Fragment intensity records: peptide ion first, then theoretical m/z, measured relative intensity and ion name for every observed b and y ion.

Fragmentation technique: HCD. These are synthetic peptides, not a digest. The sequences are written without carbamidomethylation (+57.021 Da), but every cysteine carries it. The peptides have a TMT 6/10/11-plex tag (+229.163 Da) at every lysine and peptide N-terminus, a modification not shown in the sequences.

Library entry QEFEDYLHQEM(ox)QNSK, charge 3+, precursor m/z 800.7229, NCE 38
<peaks>
#1 Mz 120.081 Int 3 (F immonium)
#2 Mz 358.229 Int 15 (b1)
#3 Mz 376.276 Int 23 (y1)
#4 Mz 463.308 Int 29 (y2)
#5 Mz 487.271 Int 20 (b2)
#6 Mz 577.351 Int 27 (y3)
#7 Mz 623.806 Int 6 (y8²⁺)
#8 Mz 634.340 Int 13 (b3)
#9 Mz 646.311 Int 16 (b8²⁺)
#10 Mz 705.409 Int 18 (y4)
#11 Mz 710.341 Int 17 (b9²⁺)
#12 Mz 761.880 Int 1 (y10²⁺)
#13 Mz 763.382 Int 13 (b4)
#14 Mz 774.862 Int 10 (b10²⁺)
#15 Mz 852.445 Int 3 (y5)
#16 Mz 878.409 Int 100 (b5)
#17 Mz 981.487 Int 4 (y6)
#18 Mz 1041.473 Int 53 (b6)
#19 Mz 1109.546 Int 3 (y7)
#20 Mz 1154.557 Int 44 (b7)
#21 Mz 1291.616 Int 3 (b8)
</peaks>

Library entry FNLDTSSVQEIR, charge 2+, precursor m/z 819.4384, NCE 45
<peaks>
#1 Mz 175.119 Int 100 (y1)
#2 Mz 288.203 Int 84 (y2)
#3 Mz 377.239 Int 47 (b1)
#4 Mz 417.246 Int 6 (y3)
#5 Mz 491.282 Int 50 (b2)
#6 Mz 545.304 Int 6 (y4)
#7 Mz 604.366 Int 18 (b3)
#8 Mz 644.373 Int 4 (y5)
#9 Mz 719.393 Int 44 (b4)
#10 Mz 731.405 Int 4 (y6)
#11 Mz 818.437 Int 5 (y7)
#12 Mz 820.440 Int 9 (b5)
#13 Mz 907.472 Int 8 (b6)
#14 Mz 919.484 Int 19 (y8)
#15 Mz 994.504 Int 9 (b7)
#16 Mz 1034.511 Int 2 (y9)
#17 Mz 1093.573 Int 2 (b8)
#18 Mz 1147.595 Int 2 (y10)
#19 Mz 1261.638 Int 2 (y11)
</peaks>

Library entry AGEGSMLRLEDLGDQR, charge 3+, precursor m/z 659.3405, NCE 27
<peaks>
#1 Mz 175.119 Int 3 (y1)
#2 Mz 303.178 Int 89 (y2)
#3 Mz 487.271 Int 3 (b3)
#4 Mz 516.279 Int 3 (b8²⁺)
#5 Mz 572.821 Int 1 (b9²⁺)
#6 Mz 588.310 Int 17 (y5)
#7 Mz 631.325 Int 2 (b5)
#8 Mz 637.342 Int 5 (b10²⁺)
#9 Mz 694.856 Int 42 (b11²⁺)
#10 Mz 703.337 Int 2 (y6)
#11 Mz 745.375 Int 3 (y13²⁺)
#12 Mz 751.398 Int 2 (b12²⁺)
#13 Mz 762.365 Int 2 (b6)
#14 Mz 779.908 Int 2 (b13²⁺)
#15 Mz 837.422 Int 100 (b14²⁺)
#16 Mz 901.451 Int 2 (b15²⁺)
#17 Mz 945.464 Int 1 (y8)
</peaks>

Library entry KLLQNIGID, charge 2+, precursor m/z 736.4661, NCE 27
<peaks>
#1 Mz 247.129 Int 3 (y2)
#2 Mz 304.150 Int 2 (y3)
#3 Mz 417.234 Int 3 (y4)
#4 Mz 471.331 Int 12 (b4²⁺)
#5 Mz 528.352 Int 56 (b5²⁺)
#6 Mz 531.277 Int 2 (y5)
#7 Mz 584.895 Int 100 (b6²⁺)
#8 Mz 587.428 Int 4 (b1)
#9 Mz 613.405 Int 100 (b7²⁺)
#10 Mz 659.336 Int 1 (y6)
#11 Mz 669.947 Int 86 (b8²⁺)
#12 Mz 700.512 Int 2 (b2)
#13 Mz 813.596 Int 3 (b3)
#14 Mz 941.655 Int 3 (b4)
#15 Mz 1055.698 Int 2 (b5)
#16 Mz 1225.803 Int 1 (b7)
</peaks>

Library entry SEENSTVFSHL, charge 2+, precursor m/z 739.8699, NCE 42
<peaks>
#1 Mz 132.102 Int 2 (y1)
#2 Mz 269.161 Int 88 (y2)
#3 Mz 317.202 Int 16 (b1)
#4 Mz 356.193 Int 25 (y3)
#5 Mz 446.245 Int 37 (b2)
#6 Mz 503.261 Int 6 (y4)
#7 Mz 575.287 Int 50 (b3)
#8 Mz 602.330 Int 2 (y5)
#9 Mz 689.330 Int 48 (b4)
#10 Mz 776.362 Int 54 (b5)
#11 Mz 877.410 Int 100 (b6)
#12 Mz 904.452 Int 4 (y8)
#13 Mz 976.478 Int 47 (b7)
#14 Mz 1123.547 Int 14 (b8)
#15 Mz 1210.579 Int 6 (b9)
</peaks>

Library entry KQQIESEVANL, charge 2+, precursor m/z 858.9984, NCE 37
<peaks>
#1 Mz 132.102 Int 1 (y1)
#2 Mz 246.145 Int 5 (y2)
#3 Mz 317.182 Int 1 (y3)
#4 Mz 543.340 Int 57 (b5²⁺)
#5 Mz 586.856 Int 45 (b6²⁺)
#6 Mz 587.428 Int 7 (b1)
#7 Mz 651.377 Int 100 (b7²⁺)
#8 Mz 700.911 Int 20 (b8²⁺)
#9 Mz 715.487 Int 6 (b2)
#10 Mz 736.430 Int 8 (b9²⁺)
#11 Mz 793.451 Int 2 (b10²⁺)
#12 Mz 843.545 Int 10 (b3)
#13 Mz 956.629 Int 4 (b4)
#14 Mz 1085.672 Int 6 (b5)
#15 Mz 1172.704 Int 4 (b6)
#16 Mz 1301.747 Int 7 (b7)
#17 Mz 1400.815 Int 2 (b8)
</peaks>

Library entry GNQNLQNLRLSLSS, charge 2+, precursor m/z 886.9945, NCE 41
<peaks>
#1 Mz 106.050 Int 2 (y1)
#2 Mz 193.082 Int 14 (y2)
#3 Mz 287.192 Int 38 (b1)
#4 Mz 401.235 Int 48 (b2)
#5 Mz 529.293 Int 48 (b3)
#6 Mz 634.357 Int 21 (b9²⁺)
#7 Mz 643.336 Int 100 (b4)
#8 Mz 662.383 Int 12 (y6)
#9 Mz 690.899 Int 4 (b10²⁺)
#10 Mz 734.415 Int 5 (b11²⁺)
#11 Mz 756.420 Int 44 (b5)
#12 Mz 775.467 Int 10 (y7)
#13 Mz 790.957 Int 5 (b12²⁺)
#14 Mz 884.479 Int 33 (b6)
#15 Mz 889.510 Int 9 (y8)
#16 Mz 998.522 Int 23 (b7)
#17 Mz 1017.569 Int 8 (y9)
#18 Mz 1111.606 Int 10 (b8)
#19 Mz 1130.653 Int 9 (y10)
#20 Mz 1244.696 Int 6 (y11)
</peaks>

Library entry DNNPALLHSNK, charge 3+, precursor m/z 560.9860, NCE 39
<peaks>
#1 Mz 345.197 Int 5 (b1)
#2 Mz 357.708 Int 39 (y4²⁺)
#3 Mz 376.276 Int 17 (y1)
#4 Mz 414.250 Int 4 (y5²⁺)
#5 Mz 459.240 Int 11 (b2)
#6 Mz 470.793 Int 1 (y6²⁺)
#7 Mz 490.319 Int 33 (y2)
#8 Mz 552.804 Int 2 (b8²⁺)
#9 Mz 554.837 Int 2 (y8²⁺)
#10 Mz 573.283 Int 100 (b3)
#11 Mz 577.351 Int 98 (y3)
#12 Mz 596.320 Int 2 (b9²⁺)
#13 Mz 670.336 Int 8 (b4)
#14 Mz 714.410 Int 39 (y4)
#15 Mz 741.373 Int 56 (b5)
#16 Mz 827.494 Int 14 (y5)
#17 Mz 854.457 Int 40 (b6)
#18 Mz 940.578 Int 4 (y6)
#19 Mz 967.541 Int 16 (b7)
</peaks>

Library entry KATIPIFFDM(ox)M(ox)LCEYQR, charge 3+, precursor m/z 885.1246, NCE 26
<peaks>
#1 Mz 175.119 Int 5 (y1)
#2 Mz 303.178 Int 7 (y2)
#3 Mz 380.260 Int 20 (b3²⁺)
#4 Mz 436.802 Int 100 (b4²⁺)
#5 Mz 466.241 Int 12 (y3)
#6 Mz 485.328 Int 15 (b5²⁺)
#7 Mz 541.871 Int 86 (b6²⁺)
#8 Mz 581.738 Int 8 (y8²⁺)
#9 Mz 595.283 Int 8 (y4)
#10 Mz 615.405 Int 73 (b7²⁺)
#11 Mz 688.939 Int 30 (b8²⁺)
#12 Mz 712.786 Int 10 (y10²⁺)
#13 Mz 746.452 Int 50 (b9²⁺)
#14 Mz 755.314 Int 21 (y5)
#15 Mz 759.513 Int 7 (b3)
#16 Mz 786.320 Int 13 (y11²⁺)
#17 Mz 819.970 Int 16 (b10²⁺)
#18 Mz 868.398 Int 16 (y6)
#19 Mz 872.597 Int 40 (b4)
#20 Mz 891.388 Int 35 (y13²⁺)
#21 Mz 893.488 Int 19 (b11²⁺)
#22 Mz 950.030 Int 11 (b12²⁺)
#23 Mz 1082.734 Int 9 (b6)
#24 Mz 1094.567 Int 6 (b14²⁺)
#25 Mz 1162.469 Int 11 (y8)
#26 Mz 1229.802 Int 7 (b7)
#27 Mz 1277.496 Int 7 (y9)
#28 Mz 1424.564 Int 8 (y10)
</peaks>

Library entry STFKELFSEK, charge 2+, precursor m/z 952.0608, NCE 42
<peaks>
#1 Mz 317.202 Int 44 (b1)
#2 Mz 376.276 Int 100 (y1)
#3 Mz 418.250 Int 49 (b2)
#4 Mz 505.318 Int 29 (y2)
#5 Mz 526.313 Int 9 (b5²⁺)
#6 Mz 565.318 Int 29 (b3)
#7 Mz 592.350 Int 55 (y3)
#8 Mz 656.389 Int 6 (b7²⁺)
#9 Mz 669.905 Int 8 (y7²⁺)
#10 Mz 739.419 Int 39 (y4)
#11 Mz 793.963 Int 9 (y9²⁺)
#12 Mz 852.503 Int 31 (y5)
#13 Mz 922.576 Int 57 (b4)
#14 Mz 981.545 Int 25 (y6)
#15 Mz 1051.619 Int 74 (b5)
#16 Mz 1164.703 Int 28 (b6)
#17 Mz 1311.771 Int 15 (b7)
#18 Mz 1338.803 Int 7 (y7)
</peaks>

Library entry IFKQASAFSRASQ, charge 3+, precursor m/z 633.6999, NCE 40
<peaks>
#1 Mz 147.076 Int 45 (y1)
#2 Mz 234.108 Int 38 (y2)
#3 Mz 305.146 Int 5 (y3)
#4 Mz 343.254 Int 100 (b1)
#5 Mz 424.294 Int 42 (b3²⁺)
#6 Mz 461.247 Int 6 (y4)
#7 Mz 488.323 Int 59 (b4²⁺)
#8 Mz 490.323 Int 32 (b2)
#9 Mz 523.842 Int 40 (b5²⁺)
#10 Mz 548.279 Int 13 (y5)
#11 Mz 567.358 Int 60 (b6²⁺)
#12 Mz 602.876 Int 80 (b7²⁺)
#13 Mz 676.411 Int 34 (b8²⁺)
#14 Mz 695.347 Int 19 (y6)
#15 Mz 705.389 Int 18 (y11²⁺)
#16 Mz 719.927 Int 31 (b9²⁺)
#17 Mz 766.384 Int 19 (y7)
#18 Mz 778.923 Int 58 (y12²⁺)
#19 Mz 853.416 Int 40 (y8)
#20 Mz 924.453 Int 40 (y9)
#21 Mz 1052.512 Int 23 (y10)
</peaks>

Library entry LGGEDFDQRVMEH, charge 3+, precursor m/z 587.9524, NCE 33
<peaks>
#1 Mz 156.077 Int 100 (y1)
#2 Mz 285.119 Int 5 (y2)
#3 Mz 343.254 Int 8 (b1)
#4 Mz 400.198 Int 35 (y6²⁺)
#5 Mz 400.276 Int 4 (b2)
#6 Mz 416.160 Int 2 (y3)
#7 Mz 457.297 Int 6 (b3)
#8 Mz 531.245 Int 10 (y8²⁺)
#9 Mz 586.340 Int 10 (b4)
#10 Mz 624.315 Int 20 (b9²⁺)
#11 Mz 673.849 Int 9 (b10²⁺)
#12 Mz 701.367 Int 33 (b5)
#13 Mz 739.369 Int 13 (b11²⁺)
#14 Mz 799.388 Int 6 (y6)
#15 Mz 803.890 Int 44 (b12²⁺)
#16 Mz 848.435 Int 4 (b6)
#17 Mz 914.415 Int 3 (y7)
#18 Mz 963.462 Int 32 (b7)
</peaks>

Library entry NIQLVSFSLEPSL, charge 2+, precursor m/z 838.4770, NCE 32
<peaks>
#1 Mz 132.102 Int 1 (y1)
#2 Mz 219.134 Int 22 (y2)
#3 Mz 316.187 Int 100 (y3)
#4 Mz 344.213 Int 4 (b1)
#5 Mz 445.229 Int 3 (y4)
#6 Mz 457.297 Int 5 (b2)
#7 Mz 585.356 Int 19 (b3)
#8 Mz 698.440 Int 31 (b4)
#9 Mz 797.508 Int 47 (b5)
#10 Mz 884.540 Int 16 (b6)
#11 Mz 1031.609 Int 7 (b7)
#12 Mz 1118.641 Int 12 (b8)
#13 Mz 1231.725 Int 5 (b9)
#14 Mz 1332.741 Int 2 (y12)
#15 Mz 1360.767 Int 25 (b10)
</peaks>